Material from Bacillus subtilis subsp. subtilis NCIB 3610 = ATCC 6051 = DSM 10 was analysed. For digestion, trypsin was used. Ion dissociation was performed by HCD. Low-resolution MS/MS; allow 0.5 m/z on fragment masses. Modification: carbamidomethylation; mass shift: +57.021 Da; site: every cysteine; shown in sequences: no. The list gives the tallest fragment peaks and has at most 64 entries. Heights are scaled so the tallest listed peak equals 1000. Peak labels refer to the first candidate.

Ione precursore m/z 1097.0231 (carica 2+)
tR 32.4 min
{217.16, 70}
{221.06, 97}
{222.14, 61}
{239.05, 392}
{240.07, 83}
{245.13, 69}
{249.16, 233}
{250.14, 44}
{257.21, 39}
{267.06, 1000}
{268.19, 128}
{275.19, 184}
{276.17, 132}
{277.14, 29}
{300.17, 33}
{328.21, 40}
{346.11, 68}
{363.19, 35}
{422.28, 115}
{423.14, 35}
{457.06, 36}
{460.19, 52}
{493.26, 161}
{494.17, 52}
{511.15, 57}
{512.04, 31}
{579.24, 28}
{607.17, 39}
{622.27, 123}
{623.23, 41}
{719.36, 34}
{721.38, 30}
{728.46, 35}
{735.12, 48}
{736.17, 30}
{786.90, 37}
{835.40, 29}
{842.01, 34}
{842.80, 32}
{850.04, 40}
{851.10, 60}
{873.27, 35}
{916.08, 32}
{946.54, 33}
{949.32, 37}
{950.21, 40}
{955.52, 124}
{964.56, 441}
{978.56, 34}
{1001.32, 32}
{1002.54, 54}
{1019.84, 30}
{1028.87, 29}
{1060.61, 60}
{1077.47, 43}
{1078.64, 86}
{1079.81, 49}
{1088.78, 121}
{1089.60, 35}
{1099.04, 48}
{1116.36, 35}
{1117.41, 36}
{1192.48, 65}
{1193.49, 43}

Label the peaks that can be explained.
267.06 = b2 | 239.05 = a2 | 249.16 = b2-H2O | 275.19 = y2 | 493.26 = y4 | 622.27 = y5 | 1088.78 = p-NH3++ | 422.28 = y3 | 346.11 = b3-H2O | 1192.48 = y10 | 511.15 = b4 | 1193.49 = y10 isotope | 1077.47 = y9 | 623.23 = y5 isotope | 257.21 = y2-H2O | 949.32 = y8 | 423.14 = y3 isotope | 873.27 = b7 | 1116.36 = b9 | 1001.32 = b8 | 721.38 = y6 | 835.40 = y7

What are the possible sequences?
HEPFTNFQDQNNVEAFKK [99%]